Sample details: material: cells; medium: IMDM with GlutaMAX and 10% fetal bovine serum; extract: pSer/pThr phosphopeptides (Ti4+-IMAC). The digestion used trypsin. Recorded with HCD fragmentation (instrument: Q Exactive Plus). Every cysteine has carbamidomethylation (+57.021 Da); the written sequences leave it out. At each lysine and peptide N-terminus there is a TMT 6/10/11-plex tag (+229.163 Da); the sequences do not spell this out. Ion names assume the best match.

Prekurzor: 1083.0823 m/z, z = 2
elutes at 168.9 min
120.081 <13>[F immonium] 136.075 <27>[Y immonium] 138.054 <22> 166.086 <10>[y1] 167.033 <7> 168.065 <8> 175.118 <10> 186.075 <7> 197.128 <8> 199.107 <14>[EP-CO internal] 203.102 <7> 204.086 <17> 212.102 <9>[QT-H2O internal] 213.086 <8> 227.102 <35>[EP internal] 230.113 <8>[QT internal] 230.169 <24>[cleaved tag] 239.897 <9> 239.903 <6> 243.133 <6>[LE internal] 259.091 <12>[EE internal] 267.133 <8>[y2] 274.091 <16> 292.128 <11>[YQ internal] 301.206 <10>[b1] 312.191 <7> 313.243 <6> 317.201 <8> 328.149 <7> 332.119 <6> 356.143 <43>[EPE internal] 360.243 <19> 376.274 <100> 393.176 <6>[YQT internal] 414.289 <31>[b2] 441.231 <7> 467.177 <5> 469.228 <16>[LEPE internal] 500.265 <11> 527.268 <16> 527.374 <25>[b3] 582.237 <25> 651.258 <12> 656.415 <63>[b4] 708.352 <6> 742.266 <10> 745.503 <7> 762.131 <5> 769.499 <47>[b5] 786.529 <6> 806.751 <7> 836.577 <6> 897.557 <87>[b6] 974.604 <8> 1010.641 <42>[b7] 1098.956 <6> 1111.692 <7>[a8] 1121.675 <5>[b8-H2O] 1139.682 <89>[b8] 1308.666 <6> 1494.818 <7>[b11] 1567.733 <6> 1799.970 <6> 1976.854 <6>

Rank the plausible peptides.
1. ALLELQLEPEELYQTF (0.99)